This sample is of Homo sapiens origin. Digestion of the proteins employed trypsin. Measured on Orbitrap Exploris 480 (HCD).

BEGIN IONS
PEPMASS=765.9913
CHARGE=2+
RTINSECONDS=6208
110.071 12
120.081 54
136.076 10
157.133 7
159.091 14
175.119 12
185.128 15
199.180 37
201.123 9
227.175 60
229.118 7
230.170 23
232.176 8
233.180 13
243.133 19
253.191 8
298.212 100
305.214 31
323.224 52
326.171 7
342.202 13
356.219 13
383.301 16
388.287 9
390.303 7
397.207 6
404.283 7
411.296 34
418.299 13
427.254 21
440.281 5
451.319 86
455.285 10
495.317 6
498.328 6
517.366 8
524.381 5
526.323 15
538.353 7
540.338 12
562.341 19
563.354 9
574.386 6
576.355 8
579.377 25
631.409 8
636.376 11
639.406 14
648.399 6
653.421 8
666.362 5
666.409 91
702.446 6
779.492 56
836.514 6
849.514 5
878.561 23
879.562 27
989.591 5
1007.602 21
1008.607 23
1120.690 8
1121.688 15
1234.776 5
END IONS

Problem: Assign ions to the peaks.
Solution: 157.13 internal IA-28 | 185.13 internal IA | 199.18 a_2 | 201.12 internal LS | 227.18 b_2 | 229.12 internal EV | 243.13 internal LE | 298.21 b_3 | 305.21 whole tag | 342.20 internal LEV | 356.22 internal LLE | 383.30 a_4 | 411.30 b_4 | 427.25 internal ALLE | 451.32 y_1 | 455.29 internal LLEV | 524.38 b_5 | 579.38 y_2 | 648.40 y_3-18 | 653.42 b_6 | 666.41 y_3 | 779.49 y_4 | 878.56 y_5 | 989.59 y_6-18 | 1007.60 y_6 | 1008.61 y_6 M+1 | 1120.69 y_7

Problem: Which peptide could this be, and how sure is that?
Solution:
* LIALLEVLSQK(+304.21)	0.99

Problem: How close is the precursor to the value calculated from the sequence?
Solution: We calculate m/z 765.9931, so the error is -2.4 ppm.

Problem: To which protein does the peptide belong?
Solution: Filamin-A (FLNA, P21333), residues 77 to 87 (other genes whose proteins hold it: 2).

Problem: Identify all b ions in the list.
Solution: b2, b3, b4, b5 and b6.